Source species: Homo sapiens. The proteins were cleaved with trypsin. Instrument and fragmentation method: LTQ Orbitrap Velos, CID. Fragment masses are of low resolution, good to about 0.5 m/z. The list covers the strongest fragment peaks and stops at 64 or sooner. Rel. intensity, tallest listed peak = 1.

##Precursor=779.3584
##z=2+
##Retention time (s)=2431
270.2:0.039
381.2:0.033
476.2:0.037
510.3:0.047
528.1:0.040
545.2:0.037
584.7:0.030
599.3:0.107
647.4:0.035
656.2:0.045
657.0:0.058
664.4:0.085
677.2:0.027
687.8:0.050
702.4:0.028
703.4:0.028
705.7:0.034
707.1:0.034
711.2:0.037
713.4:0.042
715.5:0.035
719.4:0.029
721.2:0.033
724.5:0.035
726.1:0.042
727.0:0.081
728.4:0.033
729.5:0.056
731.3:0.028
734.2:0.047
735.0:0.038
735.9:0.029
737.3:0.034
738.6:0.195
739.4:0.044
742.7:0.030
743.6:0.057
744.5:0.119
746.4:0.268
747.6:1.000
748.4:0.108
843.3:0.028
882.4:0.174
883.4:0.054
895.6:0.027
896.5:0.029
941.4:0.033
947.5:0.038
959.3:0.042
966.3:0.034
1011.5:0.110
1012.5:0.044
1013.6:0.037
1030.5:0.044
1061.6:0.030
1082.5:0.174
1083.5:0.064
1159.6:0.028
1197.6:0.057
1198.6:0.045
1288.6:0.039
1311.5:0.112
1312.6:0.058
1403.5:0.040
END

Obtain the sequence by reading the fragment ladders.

A precursor at m/z 779.3584 with charge 2+ means a neutral mass of 1556.702 Da.

y series, read from the C-terminus, starting from water plus a proton (19.018):
y2 270.2: +251.2 = perhaps H + N (order unknown)
y4 528.1: +257.9 = maybe E + E
y5 599.3: +71.2 = A
y6 746.4: +147.1 = F
y ion 882.4: +136.0 = a stretch that the mass alone does not identify
y ion 1011.5: +129.1 = E
y ion 1082.5: +71.0 = A
y ion 1197.6: +115.1 = D
y ion 1311.5: +113.9 = N
Whole peptide (MH+) minus the last y ion: 246.2 = perhaps D + M, or F + V, or M(+15.99) + V (order unknown)

b ladder from the N-terminus, baseline proton = 1.007:
b ion 476.2: +475.2 = a stretch that the mass alone does not identify
b ion 1030.5: +554.3 = a stretch that the mass alone does not identify
b ion 1159.6: +129.1 = E
b ion 1288.6: +129.0 = E
b ion 1403.5: +114.9 = D
How far from the last b ion to MH+ minus water? 136.2 = a stretch that the mass alone does not identify

What the steps support is [246.2]NDAE[136.0]FAEED[136.2]; they leave the rest open.

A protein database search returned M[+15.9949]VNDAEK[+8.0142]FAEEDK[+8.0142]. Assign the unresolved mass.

246.2 Da is M[+15.9949]V, whose residues add up to 246.104.
136.0 Da is K[+8.0142], whose residues add up to 136.109.
136.2 Da is K[+8.0142], whose residues add up to 136.109.
Total: 1556.700 Da calculated, 1556.702 Da from the precursor.

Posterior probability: 0.99
Annotated peaks: 746.4 = y6; 1082.5 = y9; 882.4 = y7; 1311.5 = y11; 1011.5 = y8; 599.3 = y5; 1083.5 = y9 iso1; 1312.6 = y11 iso1; 1197.6 = y10; 883.4 = y7 iso1; 510.3 = y4-18; 1198.6 = y10 iso1; 1030.5 = b9; 528.1 = y4; 1403.5 = b12; 1288.6 = b11; 270.2 = y2; 476.2 = b4; 381.2 = y3-18; 728.4 = y6-18; 941.4 = b8-18; 1159.6 = b10